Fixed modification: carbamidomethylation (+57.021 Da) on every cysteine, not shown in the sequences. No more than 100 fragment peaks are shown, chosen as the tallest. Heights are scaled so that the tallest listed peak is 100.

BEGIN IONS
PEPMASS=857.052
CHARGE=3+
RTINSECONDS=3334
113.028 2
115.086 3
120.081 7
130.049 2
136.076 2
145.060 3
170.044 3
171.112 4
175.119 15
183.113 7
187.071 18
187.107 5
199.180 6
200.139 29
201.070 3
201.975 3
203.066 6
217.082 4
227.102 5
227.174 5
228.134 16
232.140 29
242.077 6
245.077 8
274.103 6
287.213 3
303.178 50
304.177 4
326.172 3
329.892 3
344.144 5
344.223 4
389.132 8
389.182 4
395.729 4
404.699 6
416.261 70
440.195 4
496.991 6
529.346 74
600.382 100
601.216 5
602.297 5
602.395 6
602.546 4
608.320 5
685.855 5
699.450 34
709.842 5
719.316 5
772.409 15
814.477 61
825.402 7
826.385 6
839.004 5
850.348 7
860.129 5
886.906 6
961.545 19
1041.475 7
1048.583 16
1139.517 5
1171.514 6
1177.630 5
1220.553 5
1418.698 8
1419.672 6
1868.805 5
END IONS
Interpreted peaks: 175.119 is y(1) +R; 232.140 is y(2) +G; 303.178 is y(3) +A; 416.261 is y(4) +I; 529.346 is y(5) +I; 600.382 is y(6) +A; 699.450 is y(7) +V; 814.477 is y(8) +D; 961.545 is y(9) +F; 1048.583 is y(10) +S; 1139.517 is y(21)-H2O++; 145.060 is SG internal; 171.112 is VA internal; 187.071 is GE internal; 199.180 is II-CO internal; 203.066 is DS internal; 217.082 is DE-CO internal; 227.102 is EP internal; 227.174 is II internal; 245.077 is DE internal; 274.103 is SGE internal; 344.144 is VDE internal; 389.132 is DSGE internal; 120.081 is imm. F
Ranking:
- LCCVDEVDSGEPCSFDVAIIAGR: highly likely
Mods: only the fixed ones
Backbone bonds with an ion: 10 of 22
Source protein: Bcl-2-like protein 15 (BCL2L15, Q5TBC7)
Position in protein: 34-56
Residues whose order the peaks leave open: L1-C13

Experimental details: The origin of the sample is Homo sapiens. For these spectra the fragmentation method was HCD.